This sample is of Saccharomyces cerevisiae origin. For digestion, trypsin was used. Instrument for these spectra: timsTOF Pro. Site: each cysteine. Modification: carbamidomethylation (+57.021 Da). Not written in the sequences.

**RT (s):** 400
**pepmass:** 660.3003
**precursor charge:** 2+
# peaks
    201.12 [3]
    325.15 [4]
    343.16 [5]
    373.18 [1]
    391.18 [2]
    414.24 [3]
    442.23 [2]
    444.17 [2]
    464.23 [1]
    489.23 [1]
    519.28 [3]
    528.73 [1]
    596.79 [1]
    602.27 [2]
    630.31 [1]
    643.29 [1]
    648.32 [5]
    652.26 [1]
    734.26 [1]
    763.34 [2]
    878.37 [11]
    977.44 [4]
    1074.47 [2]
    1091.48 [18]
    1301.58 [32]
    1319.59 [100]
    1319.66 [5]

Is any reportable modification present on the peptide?
No reportable modification.

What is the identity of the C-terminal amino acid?
The residue is lysine (K).

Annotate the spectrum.
391.18 -> y3, 519.28 -> y4, 648.32 -> y5, 763.34 -> y6, 878.37 -> y7, 977.44 -> y8, 489.23 -> y8(2+), 1091.48 -> y9, 343.16 -> b3, 442.23 -> b4, 630.31 -> y5-H2O, 1074.47 -> y9-NH3, 325.15 -> b3-H2O, 201.12 -> a2, 414.24 -> a4, 1319.59 -> p, 444.17 -> internal-NVDD

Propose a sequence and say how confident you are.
{"EVNVDDEKEDK": "99%"}

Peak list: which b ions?
b3 and b4.

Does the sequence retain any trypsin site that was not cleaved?
1 missed, following K8.

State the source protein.
Vacuolar protein-sorting-associated protein 46 (DID2, P69771), residues 184 to 194.